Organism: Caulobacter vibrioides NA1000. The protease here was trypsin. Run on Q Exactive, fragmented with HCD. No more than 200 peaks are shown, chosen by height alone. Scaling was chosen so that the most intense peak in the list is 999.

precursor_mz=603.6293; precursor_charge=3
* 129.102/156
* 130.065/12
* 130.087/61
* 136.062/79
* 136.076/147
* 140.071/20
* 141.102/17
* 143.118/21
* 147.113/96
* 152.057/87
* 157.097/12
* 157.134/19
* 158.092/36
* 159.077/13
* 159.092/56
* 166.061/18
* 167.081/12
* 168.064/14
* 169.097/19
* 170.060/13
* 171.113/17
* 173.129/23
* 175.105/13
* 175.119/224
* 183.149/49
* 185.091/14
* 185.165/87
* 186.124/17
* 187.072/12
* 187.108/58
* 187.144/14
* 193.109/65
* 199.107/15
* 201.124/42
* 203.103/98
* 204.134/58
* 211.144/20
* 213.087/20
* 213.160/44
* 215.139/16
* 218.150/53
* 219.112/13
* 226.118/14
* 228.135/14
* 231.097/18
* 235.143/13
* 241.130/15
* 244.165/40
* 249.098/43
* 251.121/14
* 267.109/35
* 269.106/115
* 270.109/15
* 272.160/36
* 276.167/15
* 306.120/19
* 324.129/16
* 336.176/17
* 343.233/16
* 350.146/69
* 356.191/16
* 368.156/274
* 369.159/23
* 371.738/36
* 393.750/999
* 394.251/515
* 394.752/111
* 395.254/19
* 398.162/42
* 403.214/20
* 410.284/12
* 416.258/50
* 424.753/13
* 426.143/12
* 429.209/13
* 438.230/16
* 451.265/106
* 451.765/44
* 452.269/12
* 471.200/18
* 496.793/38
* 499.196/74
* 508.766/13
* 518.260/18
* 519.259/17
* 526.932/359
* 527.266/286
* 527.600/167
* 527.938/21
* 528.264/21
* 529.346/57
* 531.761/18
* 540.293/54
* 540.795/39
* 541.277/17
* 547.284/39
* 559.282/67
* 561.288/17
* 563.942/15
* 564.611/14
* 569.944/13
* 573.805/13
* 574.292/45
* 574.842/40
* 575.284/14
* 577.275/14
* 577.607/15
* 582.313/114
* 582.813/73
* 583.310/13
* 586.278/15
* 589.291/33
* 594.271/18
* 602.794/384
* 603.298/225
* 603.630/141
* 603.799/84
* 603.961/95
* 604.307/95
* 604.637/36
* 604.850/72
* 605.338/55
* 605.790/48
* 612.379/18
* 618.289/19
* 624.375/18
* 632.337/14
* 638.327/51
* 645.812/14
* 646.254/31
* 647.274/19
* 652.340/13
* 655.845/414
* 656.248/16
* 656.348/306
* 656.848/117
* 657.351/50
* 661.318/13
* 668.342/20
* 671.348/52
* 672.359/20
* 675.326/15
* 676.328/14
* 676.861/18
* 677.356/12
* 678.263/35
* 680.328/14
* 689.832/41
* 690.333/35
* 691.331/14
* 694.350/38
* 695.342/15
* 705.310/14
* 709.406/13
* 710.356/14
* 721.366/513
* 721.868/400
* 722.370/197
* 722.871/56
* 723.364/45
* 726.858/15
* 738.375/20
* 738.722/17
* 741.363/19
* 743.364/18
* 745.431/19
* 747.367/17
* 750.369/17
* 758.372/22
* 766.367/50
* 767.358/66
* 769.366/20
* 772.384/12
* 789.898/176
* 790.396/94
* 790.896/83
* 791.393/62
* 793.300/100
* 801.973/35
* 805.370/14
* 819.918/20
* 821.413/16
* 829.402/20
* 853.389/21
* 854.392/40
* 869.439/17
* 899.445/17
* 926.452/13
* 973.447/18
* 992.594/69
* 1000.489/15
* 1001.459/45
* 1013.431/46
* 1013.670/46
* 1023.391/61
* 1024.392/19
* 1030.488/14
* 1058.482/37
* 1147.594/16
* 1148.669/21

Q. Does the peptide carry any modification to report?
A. No modification to report.

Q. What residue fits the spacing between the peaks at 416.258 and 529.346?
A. Delta = 113.088; match: leucine or isoleucine (L/I) (residue mass 113.084).

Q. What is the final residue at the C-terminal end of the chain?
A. R, arginine.

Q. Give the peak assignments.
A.
| m/z | ion |
|---|---|
| 393.750 | y7++ |
| 394.251 | y7++ 13C |
| 721.366 | y12++ |
| 655.845 | y11++ |
| 721.868 | y12++ 13C |
| 526.932 | y13+++ |
| 656.348 | y11++ 13C |
| 527.266 | y13+++ 13C |
| 368.156 | b3+ |
| 175.119 | y1+ |
| 722.370 | y12++ 13C2 |
| 789.898 | y13++ |
| 527.600 | y13+++ 13C2 |
| 603.630 | precursor+++ |
| 656.848 | y11++ 13C2 |
| 269.106 | internal-HM |
| 582.313 | y10++ |
| 394.752 | y7++ 13C2 |
| 451.265 | y8++ |
| 203.103 | a2+ |
| 603.961 | precursor+++ 13C |
| 790.396 | y13++ 13C |
| 790.896 | y13++ 13C2 |
| 499.196 | b4+ |
| 582.813 | y10++ 13C |
| 350.146 | b3-H2O+ |
| 791.393 | y13++ 13C3 |
| 1023.391 | b8+ |
| 529.346 | y5+ |
| 722.871 | y12++ 13C3 |
| 657.351 | y11++ 13C3 |
| 416.258 | y4+ |
| 451.765 | y8++ 13C |
| 249.098 | internal-EH-H2O |
| 158.092 | y1-NH3+ |
| 267.109 | internal-EH |
| 369.159 | b3+ 13C |
| 527.938 | y13+++ 13C3 |
| 143.118 | internal-AV-CO |
| 213.087 | b2-H2O+ |
| 395.254 | y7++ 13C3 |
| 1024.392 | b8+ 13C |
| 231.097 | b2+ |
| 471.200 | a4+ |
| 171.113 | internal-AV |
| 270.109 | internal-HM 13C |
| 583.310 | y10++ 13C2 |
| 569.944 | y14+++ |
| 573.805 | y10-NH3++ |
| 452.269 | y8++ 13C2 |

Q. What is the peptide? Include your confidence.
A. TEHMFFDDTRIAAVR, confident, 99%